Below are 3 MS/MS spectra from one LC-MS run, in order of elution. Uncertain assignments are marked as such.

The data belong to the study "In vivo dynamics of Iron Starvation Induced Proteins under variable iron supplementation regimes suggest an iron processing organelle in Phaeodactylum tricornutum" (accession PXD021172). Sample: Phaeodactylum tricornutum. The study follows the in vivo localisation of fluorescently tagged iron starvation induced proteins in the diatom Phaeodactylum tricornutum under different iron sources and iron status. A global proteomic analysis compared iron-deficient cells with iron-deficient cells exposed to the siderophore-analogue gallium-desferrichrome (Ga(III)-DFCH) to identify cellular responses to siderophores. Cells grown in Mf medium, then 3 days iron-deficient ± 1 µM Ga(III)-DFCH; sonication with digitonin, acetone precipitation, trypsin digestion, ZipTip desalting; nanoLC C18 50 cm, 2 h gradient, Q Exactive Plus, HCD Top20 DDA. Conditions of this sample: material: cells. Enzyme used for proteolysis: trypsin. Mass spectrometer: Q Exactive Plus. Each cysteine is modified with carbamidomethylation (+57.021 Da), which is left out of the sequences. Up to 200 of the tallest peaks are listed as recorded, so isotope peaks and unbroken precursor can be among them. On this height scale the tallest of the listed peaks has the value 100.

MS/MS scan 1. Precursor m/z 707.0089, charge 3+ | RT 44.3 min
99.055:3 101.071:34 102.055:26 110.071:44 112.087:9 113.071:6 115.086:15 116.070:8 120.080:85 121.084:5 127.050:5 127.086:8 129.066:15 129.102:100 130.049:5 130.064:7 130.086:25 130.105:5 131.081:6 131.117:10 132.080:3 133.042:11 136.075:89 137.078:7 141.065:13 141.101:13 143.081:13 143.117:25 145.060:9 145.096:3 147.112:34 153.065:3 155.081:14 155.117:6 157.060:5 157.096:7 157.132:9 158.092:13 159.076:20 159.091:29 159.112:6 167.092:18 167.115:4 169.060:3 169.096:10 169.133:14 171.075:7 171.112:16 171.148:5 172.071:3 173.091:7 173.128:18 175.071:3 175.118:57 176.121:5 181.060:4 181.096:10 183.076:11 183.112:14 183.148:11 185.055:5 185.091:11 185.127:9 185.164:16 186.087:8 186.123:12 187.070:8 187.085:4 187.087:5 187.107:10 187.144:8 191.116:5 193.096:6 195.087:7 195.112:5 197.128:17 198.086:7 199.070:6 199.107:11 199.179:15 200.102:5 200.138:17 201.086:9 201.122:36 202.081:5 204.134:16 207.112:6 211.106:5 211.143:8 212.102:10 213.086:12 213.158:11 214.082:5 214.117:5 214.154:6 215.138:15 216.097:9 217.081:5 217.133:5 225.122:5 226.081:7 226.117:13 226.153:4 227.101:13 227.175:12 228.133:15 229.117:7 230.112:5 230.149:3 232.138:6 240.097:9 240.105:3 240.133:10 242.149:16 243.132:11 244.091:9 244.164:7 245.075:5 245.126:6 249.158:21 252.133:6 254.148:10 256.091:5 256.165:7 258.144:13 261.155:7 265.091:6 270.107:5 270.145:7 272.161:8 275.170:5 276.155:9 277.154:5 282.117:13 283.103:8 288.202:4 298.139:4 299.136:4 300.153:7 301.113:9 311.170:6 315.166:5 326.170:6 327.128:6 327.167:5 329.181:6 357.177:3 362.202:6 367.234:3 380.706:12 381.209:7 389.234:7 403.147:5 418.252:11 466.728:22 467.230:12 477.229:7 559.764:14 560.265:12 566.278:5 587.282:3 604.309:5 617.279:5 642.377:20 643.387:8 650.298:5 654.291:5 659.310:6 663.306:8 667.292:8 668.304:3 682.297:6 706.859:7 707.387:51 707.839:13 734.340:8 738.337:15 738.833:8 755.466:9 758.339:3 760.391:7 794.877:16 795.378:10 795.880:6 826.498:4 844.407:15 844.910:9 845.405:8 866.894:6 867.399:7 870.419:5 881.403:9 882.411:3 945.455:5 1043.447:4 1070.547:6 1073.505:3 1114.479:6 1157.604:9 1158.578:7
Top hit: GSSSIVLLEDADGDGVADSRR
Match probability: 90%
Source protein: Pyrroloquinoline quinone-dependent pyranose dehydrogenase beta-propeller domain-containing protein (PTTT1_LOCUS16139, A0A8J9X2B2)
Precursor neutral mass: 2118.005 Da
Annotation: immonium E (102.055), immonium R-NH3 (112.087), b2-H2O (127.050), b2 (145.060), y1-NH3 (158.092), y1 (175.118), y1 iso1 (176.121), b3-H2O (214.082), b4-H2O (301.113), y7 2+ (380.706), y7 2+ iso1 (381.209), y3 (418.252), y9 2+ (466.728), y9 2+ iso1 (467.230), y11 2+ (559.764), y11 2+ iso1 (560.265), y5-NH3 (587.282), y5 (604.309), y12 2+ (617.279), y14 2+ (738.337), y14 2+ iso1 (738.833), y7 (760.391), y15 2+ (794.877), y15 2+ iso1 (795.378), y15 2+ iso2 (795.880), y16 2+ (844.407), y16 2+ iso1 (844.910), y16 2+ iso2 (845.405)

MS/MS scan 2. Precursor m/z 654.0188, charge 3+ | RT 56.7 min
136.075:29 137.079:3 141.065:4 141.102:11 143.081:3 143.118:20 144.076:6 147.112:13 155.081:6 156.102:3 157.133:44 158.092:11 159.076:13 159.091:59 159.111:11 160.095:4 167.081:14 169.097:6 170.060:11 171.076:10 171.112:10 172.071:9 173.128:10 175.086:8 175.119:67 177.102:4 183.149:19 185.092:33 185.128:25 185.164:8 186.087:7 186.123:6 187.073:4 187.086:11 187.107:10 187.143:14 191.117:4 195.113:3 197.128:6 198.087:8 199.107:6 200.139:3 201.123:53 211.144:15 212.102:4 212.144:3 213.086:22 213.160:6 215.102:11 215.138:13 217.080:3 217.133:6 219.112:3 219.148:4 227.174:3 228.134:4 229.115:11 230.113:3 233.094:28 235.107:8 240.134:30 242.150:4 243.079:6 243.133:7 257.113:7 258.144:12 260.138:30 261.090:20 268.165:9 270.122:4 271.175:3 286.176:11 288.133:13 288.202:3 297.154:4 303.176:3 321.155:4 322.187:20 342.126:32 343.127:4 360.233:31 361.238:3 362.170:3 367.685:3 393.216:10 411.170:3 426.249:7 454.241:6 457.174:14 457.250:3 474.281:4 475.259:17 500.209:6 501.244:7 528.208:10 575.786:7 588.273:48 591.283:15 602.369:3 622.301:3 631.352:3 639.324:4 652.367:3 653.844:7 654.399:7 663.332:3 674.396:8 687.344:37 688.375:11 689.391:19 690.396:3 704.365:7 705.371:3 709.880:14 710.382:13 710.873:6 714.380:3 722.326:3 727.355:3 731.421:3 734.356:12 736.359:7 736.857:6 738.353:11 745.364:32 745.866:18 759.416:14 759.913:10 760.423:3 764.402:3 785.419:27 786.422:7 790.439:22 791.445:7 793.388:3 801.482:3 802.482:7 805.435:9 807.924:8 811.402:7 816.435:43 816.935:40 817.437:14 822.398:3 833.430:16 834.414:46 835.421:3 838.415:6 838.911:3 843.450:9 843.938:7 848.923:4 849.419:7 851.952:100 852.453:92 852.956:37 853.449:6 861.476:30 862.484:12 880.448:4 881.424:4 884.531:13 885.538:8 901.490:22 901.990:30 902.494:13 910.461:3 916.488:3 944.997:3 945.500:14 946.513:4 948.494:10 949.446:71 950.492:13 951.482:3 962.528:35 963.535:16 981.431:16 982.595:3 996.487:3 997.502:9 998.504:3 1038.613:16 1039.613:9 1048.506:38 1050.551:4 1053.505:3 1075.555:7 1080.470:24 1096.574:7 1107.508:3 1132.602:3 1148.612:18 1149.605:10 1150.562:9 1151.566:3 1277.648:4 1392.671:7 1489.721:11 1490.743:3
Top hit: unidentified
Precursor neutral mass: 1959.035 Da
Some peaks fit a peptide that may have been co-isolated: EMVDFVSYYR (2+, m/z 654.80): y1 (175.119), b2 (261.090), y3 (501.244), y5 (687.344), y6 (834.414), y7 (949.446), y8 (1048.506)

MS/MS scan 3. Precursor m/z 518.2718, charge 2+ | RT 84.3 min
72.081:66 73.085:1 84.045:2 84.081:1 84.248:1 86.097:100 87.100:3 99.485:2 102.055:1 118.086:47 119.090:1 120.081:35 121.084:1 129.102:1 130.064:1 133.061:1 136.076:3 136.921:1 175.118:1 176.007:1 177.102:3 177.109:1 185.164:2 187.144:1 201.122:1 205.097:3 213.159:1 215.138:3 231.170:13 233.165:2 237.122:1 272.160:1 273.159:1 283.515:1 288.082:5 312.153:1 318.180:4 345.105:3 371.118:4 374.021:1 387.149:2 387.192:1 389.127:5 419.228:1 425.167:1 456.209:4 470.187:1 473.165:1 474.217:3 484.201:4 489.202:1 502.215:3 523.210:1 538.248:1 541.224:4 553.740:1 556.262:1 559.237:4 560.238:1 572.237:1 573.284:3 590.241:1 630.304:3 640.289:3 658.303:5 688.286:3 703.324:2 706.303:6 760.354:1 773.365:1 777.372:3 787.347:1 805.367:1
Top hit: no confident match
Precursor neutral mass: 1034.529 Da